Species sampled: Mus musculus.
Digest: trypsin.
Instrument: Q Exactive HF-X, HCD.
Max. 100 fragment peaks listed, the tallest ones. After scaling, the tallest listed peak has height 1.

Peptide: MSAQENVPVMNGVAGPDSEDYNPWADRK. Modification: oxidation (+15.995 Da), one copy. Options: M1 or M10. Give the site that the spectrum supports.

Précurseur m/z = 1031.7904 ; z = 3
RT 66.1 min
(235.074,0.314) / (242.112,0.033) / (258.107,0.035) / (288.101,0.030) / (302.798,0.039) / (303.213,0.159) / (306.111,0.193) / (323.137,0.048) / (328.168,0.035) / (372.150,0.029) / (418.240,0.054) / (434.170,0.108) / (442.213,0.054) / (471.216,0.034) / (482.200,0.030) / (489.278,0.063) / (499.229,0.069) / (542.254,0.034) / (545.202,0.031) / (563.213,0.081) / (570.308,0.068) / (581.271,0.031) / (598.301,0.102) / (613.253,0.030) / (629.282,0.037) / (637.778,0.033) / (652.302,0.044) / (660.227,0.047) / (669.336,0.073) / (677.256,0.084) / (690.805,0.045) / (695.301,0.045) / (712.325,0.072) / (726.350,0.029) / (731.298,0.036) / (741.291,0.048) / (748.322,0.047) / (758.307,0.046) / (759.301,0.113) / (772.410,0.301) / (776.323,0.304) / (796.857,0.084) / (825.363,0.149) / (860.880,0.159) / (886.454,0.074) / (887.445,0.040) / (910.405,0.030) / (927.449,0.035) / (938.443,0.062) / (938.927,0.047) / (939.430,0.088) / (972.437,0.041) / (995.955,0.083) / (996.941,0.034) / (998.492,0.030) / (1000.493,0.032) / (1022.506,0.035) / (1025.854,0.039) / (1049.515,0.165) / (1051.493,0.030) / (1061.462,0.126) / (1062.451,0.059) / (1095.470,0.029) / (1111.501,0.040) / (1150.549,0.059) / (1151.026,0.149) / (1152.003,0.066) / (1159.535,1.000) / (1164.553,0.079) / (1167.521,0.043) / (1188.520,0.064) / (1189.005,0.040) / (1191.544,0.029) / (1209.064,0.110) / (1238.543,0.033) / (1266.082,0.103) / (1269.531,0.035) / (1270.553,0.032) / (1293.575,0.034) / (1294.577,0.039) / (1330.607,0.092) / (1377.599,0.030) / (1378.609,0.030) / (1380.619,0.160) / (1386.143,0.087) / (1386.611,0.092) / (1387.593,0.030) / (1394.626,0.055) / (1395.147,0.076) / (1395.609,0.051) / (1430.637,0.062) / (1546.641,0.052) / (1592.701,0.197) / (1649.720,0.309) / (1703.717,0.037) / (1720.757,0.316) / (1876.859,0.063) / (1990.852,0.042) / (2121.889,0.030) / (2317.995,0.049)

What is seen for b(2) at 235.074, b(7) at 776.323 and y(21)²⁺ at 1159.535 fits M1 and does not fit M10. Site: M1. Peptide: M[Oxidation]SAQENVPVMNGVAGPDSEDYNPWADRK.

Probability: 99%
Marked peaks: {"235.074": "b(2)", "242.112": "b(3)-CH4SO", "258.107": "int(QE)", "288.101": "b(3)-H2O", "303.213": "y(2)", "306.111": "b(3)", "328.168": "int(PVM)", "372.150": "int(QEN)", "418.240": "y(3)", "434.170": "b(4)", "442.213": "int(PVMN)", "471.216": "int(QENV)", "489.278": "y(4)", "499.229": "int(PVMNG)", "545.202": "b(5)-H2O", "563.213": "b(5)", "598.301": "int(PVMNGV)", "613.253": "b(6)-CH4SO", "660.227": "b(6)-NH3", "677.256": "b(6)", "690.805": "y(11)²⁺", "712.325": "b(7)-CH4SO", "748.322": "y(12)²⁺", "758.307": "b(7)-H2O", "759.301": "b(7)-NH3", "772.410": "y(6)", "776.323": "b(7)", "796.857": "y(13)²⁺", "825.363": "y(14)²⁺", "860.880": "y(15)²⁺", "886.454": "y(7)", "910.405": "y(16)²⁺", "938.927": "y(17)²⁺", "939.430": "y(17)²⁺ M+1", "972.437": "b(9)", "995.955": "y(18)²⁺", "1049.515": "y(8)", "1061.462": "y(19)²⁺", "1151.026": "y(21)-NH3²⁺", "1159.535": "y(21)²⁺", "1164.553": "y(9)", "1209.064": "y(22)²⁺", "1266.082": "y(23)²⁺", "1293.575": "y(10)", "1294.577": "y(10) M+1", "1330.607": "y(24)²⁺", "1380.619": "y(11)", "1394.626": "y(25)²⁺", "1592.701": "y(13)", "1649.720": "y(14)", "1703.717": "y(15)-NH3", "1720.757": "y(15)", "1876.859": "y(17)"}